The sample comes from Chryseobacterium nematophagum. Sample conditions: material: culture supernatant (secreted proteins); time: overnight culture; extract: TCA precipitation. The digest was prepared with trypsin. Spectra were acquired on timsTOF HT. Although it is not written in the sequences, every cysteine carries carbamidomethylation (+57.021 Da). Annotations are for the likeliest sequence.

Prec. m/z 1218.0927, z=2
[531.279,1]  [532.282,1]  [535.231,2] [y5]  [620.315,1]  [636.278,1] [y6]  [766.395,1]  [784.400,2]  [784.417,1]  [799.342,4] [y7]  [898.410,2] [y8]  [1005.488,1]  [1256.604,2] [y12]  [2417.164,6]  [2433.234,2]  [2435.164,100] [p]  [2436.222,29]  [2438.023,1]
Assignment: LGTFVSDPTNFSSALVYTCGGNK - possible
Measured neutral mass: 2434.171 Da